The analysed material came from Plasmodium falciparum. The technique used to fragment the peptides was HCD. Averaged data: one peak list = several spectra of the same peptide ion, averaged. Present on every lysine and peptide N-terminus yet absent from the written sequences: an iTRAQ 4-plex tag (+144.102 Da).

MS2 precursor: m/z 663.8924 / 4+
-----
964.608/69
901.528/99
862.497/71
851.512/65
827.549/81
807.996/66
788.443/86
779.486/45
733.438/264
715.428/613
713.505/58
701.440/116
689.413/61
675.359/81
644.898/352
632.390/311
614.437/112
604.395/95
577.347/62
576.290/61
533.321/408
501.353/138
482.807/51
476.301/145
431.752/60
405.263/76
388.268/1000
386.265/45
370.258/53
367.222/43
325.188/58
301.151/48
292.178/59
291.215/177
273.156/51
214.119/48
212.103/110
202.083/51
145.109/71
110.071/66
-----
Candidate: FLAGVTFASGGVLPNIHNVLLPK
Estimated confidence: 0.99
Alternative assignments: nothing close
Formula: C120[13C]6H202N30[15N]2O30
Residues the ladder does not order: F7-A8, G11-V12, P14-I16
Assigned peaks:
mz,ion
291.22,y1
388.27,y2
501.35,y3
614.44,y4
713.51,y5
827.55,y6
964.61,y7
482.81,y7^2
644.90,y10^2
701.44,y11^2
779.49,y13^2
808.00,y14^2
851.51,y15^2
292.18,b1
405.26,b2
476.30,b3
533.32,b4
632.39,b5
733.44,b6
370.26,y2-H2O
715.43,b6-H2O
862.50,b7-H2O
604.40,a5
202.08,internal SGG
212.10,internal PN
214.12,internal NV
301.15,internal SGGV
325.19,internal LPN
576.29,internal PNIHN
675.36,internal PNIHNV
110.07,H immonium
145.11,intact tag